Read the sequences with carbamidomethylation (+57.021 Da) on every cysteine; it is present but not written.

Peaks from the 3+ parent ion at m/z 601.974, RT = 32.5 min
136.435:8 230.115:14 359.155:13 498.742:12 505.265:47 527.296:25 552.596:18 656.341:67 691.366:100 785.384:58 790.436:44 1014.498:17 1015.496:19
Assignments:
  505.265 y_4
  691.366 y_6
  790.436 y_7
  527.296 b_4
  656.341 b_5
  785.384 b_6
  1014.498 b_8
  498.742 b_8-H2O++
  230.115 int. TQ
  1015.496 b_8 M+1
Interpretation: RQELEETQVSVTQEK
Probability correct: 90%
Calculated mass: 1802.9010 Da; Bonds covered: 6 of 14; Source protein: Myosin-7B (Myh7b, A2AQP0); Residues: 877-891; Species: Mus musculus; Measured neutral mass: 1802.900 Da

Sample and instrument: Organism of origin: Mus musculus. Sample conditions: material: soleus muscle fiber sarcoplasm, laser-microdissected; extract: tryptic digest. For digestion, trypsin was used. The instrument in this experiment was Q Exactive.